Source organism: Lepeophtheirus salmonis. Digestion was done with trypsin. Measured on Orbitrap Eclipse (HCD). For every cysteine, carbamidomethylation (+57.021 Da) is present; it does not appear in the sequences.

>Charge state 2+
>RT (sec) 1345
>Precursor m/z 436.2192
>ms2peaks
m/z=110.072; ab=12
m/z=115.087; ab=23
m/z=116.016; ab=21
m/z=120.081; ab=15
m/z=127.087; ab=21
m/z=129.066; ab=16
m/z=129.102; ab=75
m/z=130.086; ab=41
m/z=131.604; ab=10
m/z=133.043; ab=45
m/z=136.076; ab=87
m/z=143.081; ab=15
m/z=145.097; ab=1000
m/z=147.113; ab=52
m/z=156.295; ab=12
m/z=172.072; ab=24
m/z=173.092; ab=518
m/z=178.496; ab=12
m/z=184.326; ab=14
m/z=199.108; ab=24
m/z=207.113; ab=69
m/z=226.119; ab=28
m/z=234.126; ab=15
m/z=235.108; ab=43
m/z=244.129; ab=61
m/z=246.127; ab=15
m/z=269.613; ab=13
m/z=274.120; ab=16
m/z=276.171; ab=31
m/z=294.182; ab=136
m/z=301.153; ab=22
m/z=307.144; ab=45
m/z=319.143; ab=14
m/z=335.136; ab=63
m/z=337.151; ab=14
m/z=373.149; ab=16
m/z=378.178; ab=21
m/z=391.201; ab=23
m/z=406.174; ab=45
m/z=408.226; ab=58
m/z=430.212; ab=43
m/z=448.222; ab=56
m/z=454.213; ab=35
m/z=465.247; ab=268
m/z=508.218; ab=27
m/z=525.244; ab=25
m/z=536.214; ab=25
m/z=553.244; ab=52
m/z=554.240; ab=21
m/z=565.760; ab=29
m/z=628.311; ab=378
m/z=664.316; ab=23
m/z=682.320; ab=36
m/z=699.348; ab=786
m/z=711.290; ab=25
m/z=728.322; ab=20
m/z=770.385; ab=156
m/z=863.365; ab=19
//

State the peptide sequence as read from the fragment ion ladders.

Precursor at m/z 436.2192 and 2+, hence neutral mass 870.424 Da.

Starting from water plus a proton (19.018), the y series reads from the C-terminus:
y1 147.113: +128.095 = K
y2 294.182: +147.069 = F
y3 408.226: +114.044 = N
y4 465.247: +57.021 = G
y5 628.311: +163.064 = Y
y6 699.348: +71.037 = A
y7 770.385: +71.037 = A
Spacing between the final y ion and MH+: 101.05 = T

We read the b series from the N-terminus, starting from a proton (1.007):
b2 173.092: +172.085 = tentatively A + T, order unknown
b3 244.129: +71.037 = A

The match is TAAYGNFK (calculated mass 870.424 Da).

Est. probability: 99%
Fragment annotation: 145.097: a2, 699.348: y6, 173.092: b2, 628.311: y5, 465.247: y4, 770.385: y7, 294.182: y2, 136.076: Imm-Y, 129.102: y1-H2O, 207.113: int(AY-CO), 335.136: int(YGN), 244.129: b3, 408.226: y3, 448.222: y4-NH3, 147.113: y1, 406.174: int(AYGN), 235.108: int(AY), 130.086: y1-NH3, 682.320: y6-NH3, 276.171: y2-H2O, 226.119: b3-H2O, 172.072: int(GN), 115.087: int(AA-CO), 391.201: y3-NH3, 143.081: int(AA), 120.081: Imm-F, 319.143: int(GNF)